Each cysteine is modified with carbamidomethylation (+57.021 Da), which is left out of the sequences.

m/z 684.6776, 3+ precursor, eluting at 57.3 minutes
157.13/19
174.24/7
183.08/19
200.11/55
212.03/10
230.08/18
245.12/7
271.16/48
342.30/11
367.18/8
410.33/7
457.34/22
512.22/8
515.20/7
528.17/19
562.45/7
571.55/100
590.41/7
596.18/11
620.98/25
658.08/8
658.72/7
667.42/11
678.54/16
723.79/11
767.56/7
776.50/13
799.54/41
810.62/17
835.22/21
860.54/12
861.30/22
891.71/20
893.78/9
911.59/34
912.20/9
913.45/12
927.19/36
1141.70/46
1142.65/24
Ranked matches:
  AQALADELVPMHGEGSVTAR [99%]
Theoretical neutral mass: 2051.0106 Da; Backbone bonds with an ion: 11 of 19; Stretches of unproven order: A1-Q2, D6-L8, P10-M11, G15-V17, T18-R20
Fragment matches:
- 571.55: y11++
- 200.11: b2+
- 271.16: b3+
- 1141.70: y11+
- 799.54: y15++
- 927.19: y18++
- 911.59: b9+
- 620.98: y12++
- 1142.65: y11+ 13C
- 457.34: y9++
- 835.22: y16++
- 891.71: y17++
- 157.13: y1-H2O+
- 183.08: b2-NH3+
- 776.50: y8+
- 913.45: y9+
- 667.42: b13++
- 367.18: b4-NH3+
- 562.45: y11-H2O++
- 174.24: y3++
- 515.20: y5-H2O+
- 590.41: y6+

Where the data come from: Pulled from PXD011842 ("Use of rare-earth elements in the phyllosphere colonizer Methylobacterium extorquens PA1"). The sample material stems from Methylorubrum extorquens PA1. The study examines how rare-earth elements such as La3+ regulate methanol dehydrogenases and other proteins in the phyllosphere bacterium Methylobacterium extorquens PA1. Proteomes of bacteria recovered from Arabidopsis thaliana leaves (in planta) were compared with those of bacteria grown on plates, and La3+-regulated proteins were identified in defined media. Sample conditions: strain: PA1; material: bacterial cells. The enzyme used for digestion was trypsin. Mass spectrometer Orbitrap Fusion, fragmentation HCD. The fragment scans are low resolution (about ±0.5 m/z).